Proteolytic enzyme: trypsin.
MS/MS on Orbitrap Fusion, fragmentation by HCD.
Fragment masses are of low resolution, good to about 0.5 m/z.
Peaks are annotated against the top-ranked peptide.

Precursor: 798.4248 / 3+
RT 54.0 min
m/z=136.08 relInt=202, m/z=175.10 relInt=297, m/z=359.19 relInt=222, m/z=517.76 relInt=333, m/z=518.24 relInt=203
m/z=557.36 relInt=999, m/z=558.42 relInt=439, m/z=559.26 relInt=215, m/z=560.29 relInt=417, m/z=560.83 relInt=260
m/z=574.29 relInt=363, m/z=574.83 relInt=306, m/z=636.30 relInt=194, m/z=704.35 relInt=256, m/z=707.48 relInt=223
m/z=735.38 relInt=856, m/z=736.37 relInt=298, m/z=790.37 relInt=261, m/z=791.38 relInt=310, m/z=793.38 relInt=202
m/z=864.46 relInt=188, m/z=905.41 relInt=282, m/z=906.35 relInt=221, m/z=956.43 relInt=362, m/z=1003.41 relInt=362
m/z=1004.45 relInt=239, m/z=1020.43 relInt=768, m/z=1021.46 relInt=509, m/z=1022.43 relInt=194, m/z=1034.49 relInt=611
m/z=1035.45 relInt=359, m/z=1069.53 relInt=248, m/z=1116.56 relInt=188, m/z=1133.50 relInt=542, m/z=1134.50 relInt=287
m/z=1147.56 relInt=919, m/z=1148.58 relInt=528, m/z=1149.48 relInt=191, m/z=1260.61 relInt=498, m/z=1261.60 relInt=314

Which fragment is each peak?
175.10: y1 +R
359.19: y3 +AI
557.36: y5 +PT
704.35: y6 +M(+15.99)
791.38: y7 +S
905.41: y8 +N
1020.43: y9 +D
1133.50: y10 +I
636.30: b6
735.38: b7 +V
1034.49: b10 +PSD
517.76: b10++
1147.56: b11 +I
574.29: b11++
1260.61: b12 +I
1003.41: y9-NH3
1116.56: y10-NH3
707.48: a7
793.38: b15-NH3++ or b15-H2O++
558.42: y5 13C
736.37: b7 13C
1021.46: y9 13C
1035.45: b10 13C
1134.50: y10 13C
1148.58: b11 13C
1261.60: b12 13C

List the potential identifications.
GITNLHVPSDIIIDNSM(+15.99)PTAIR
Confidence in the match: 0.99

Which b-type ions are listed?
b6, b7, b10, b11 and b12.

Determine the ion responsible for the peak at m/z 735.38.
m/z: 735.38 | Ion: b7 | Description: the first 7 residues (GITNLHV), charge 1+